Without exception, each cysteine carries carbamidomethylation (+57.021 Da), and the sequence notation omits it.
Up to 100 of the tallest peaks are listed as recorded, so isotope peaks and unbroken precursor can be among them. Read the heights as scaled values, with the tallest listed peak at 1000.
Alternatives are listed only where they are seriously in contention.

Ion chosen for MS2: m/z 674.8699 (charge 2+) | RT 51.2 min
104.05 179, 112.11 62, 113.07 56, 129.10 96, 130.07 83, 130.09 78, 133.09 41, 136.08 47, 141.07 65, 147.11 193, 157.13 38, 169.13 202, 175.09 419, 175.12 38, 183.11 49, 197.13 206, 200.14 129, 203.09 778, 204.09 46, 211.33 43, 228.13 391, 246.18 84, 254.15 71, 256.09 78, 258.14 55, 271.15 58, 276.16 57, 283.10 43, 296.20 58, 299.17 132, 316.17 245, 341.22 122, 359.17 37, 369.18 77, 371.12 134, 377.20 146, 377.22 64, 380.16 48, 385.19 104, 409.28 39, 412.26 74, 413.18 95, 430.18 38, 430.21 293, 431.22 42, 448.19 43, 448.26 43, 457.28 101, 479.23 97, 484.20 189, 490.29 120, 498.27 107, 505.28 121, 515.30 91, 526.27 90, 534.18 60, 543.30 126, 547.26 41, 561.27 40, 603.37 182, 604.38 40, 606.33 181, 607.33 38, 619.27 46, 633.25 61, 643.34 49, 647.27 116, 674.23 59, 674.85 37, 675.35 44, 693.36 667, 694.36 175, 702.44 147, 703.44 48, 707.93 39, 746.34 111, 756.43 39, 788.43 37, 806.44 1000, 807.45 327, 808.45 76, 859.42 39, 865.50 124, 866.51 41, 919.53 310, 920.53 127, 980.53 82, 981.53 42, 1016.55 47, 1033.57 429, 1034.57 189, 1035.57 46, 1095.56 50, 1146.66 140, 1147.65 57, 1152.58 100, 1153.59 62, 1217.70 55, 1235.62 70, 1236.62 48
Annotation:
- 147.11: y1
- 246.18: y2
- 377.22: y3
- 448.26: y4
- 505.28: y5
- 606.33: y6
- 693.36: y7
- 806.44: y8
- 919.53: y9
- 1033.57: y10
- 1146.66: y11
- 1217.70: y12
- 203.09: b2
- 316.17: b3
- 430.21: b4
- 543.30: b5
- 129.10: y1-H2O
- 130.09: y1-NH3
- 788.43: y8-H2O
- 1016.55: y10-NH3
- 413.18: b4-NH3
- 526.27: b5-NH3
- 175.09: a2
- 515.30: a5
- 200.14: int. LN-CO
- 228.13: int. LN
- 299.17: int. ALN
- 341.22: int. LNI
- 359.17: int. GAMV
- 412.26: int. ALNI
- 104.05: Imm-M
- 204.09: b2 isotope
- 607.33: y6 isotope
- 694.36: y7 isotope
- 807.45: y8 isotope
- 808.45: y8 2nd isotope
- 920.53: y9 isotope
- 1034.57: y10 isotope
- 1035.57: y10 2nd isotope
- 1147.65: y11 isotope
Proposed peptides:
* MALNILSTGAMVK, 99%
Modifications: none
Formula: C58H105N15O17S2
Precursor error: -0.1 ppm
Intensity explained: 64%
Precursor neutral mass: 1347.725 Da

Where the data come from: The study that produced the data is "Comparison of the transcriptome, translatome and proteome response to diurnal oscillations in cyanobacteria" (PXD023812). organism=Synechocystis sp. PCC 6803 substr. GT-I. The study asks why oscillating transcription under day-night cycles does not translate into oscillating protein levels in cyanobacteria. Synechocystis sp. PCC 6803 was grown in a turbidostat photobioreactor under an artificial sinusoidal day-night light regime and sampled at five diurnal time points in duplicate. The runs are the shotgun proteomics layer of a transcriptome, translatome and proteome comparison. Sample details: strain: PCC 6803 substrain GT-I; material: cells; medium: BG-11; setting: turbidostat photobioreactor, artificial day-night light regime, 7% CO2. Proteins were proteolysed with trypsin. Instrument and fragmentation method: Q Exactive HF, HCD.